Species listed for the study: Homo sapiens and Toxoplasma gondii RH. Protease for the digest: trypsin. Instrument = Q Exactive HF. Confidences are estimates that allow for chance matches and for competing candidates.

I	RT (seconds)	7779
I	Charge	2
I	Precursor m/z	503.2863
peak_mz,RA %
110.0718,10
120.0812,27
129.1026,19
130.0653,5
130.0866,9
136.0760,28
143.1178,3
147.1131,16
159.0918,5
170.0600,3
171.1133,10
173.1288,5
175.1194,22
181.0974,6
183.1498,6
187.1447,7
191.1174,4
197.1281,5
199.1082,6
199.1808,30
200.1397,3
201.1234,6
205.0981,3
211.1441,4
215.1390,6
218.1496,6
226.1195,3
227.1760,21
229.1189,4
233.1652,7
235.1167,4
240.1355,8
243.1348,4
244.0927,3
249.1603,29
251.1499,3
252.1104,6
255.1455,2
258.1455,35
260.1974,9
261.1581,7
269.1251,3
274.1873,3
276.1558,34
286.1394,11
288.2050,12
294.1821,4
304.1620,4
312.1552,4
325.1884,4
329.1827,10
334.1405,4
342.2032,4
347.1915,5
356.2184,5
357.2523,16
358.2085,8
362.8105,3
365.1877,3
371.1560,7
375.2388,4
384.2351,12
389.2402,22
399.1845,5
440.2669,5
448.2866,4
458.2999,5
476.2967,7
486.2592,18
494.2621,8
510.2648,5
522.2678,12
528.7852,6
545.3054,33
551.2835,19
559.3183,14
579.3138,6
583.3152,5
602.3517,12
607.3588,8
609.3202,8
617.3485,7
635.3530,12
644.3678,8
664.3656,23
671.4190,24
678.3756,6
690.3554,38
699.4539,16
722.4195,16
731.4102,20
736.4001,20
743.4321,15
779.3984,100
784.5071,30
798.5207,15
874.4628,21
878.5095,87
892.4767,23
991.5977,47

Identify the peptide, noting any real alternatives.
LLDLGFEAK
Est. probability: 99%
Close rivals: none in contention

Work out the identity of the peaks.
120.0812 [immonium F], 129.1026 [y1-H2O], 130.0866 [y1-NH3], 147.1131 [y1], 199.1808 [a2], 200.1397 [y2-H2O], 201.1234 [y2-NH3], 218.1496 [y2], 227.1760 [b2], 286.1394 [int DLG], 329.1827 [y3-H2O], 334.1405 [int GFE], 342.2032 [b3], 347.1915 [y3], 494.2621 [y4], 551.2835 [y5], 664.3656 [y6], 779.3984 [y7], 874.4628 [y8-H2O], 892.4767 [y8]

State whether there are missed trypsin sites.
Missed cleavages: none.

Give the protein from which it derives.
ATP-dependent RNA helicase (BN1205_000870, B9QCM8, Toxoplasma gondii), residues 375 to 383.

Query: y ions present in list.
y1, y2, y3, y4, y5, y6, y7 and y8.

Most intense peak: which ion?
The m/z 779.3984 peak is y7, meaning the last 7 residues (DLGFEAK), charge 1+.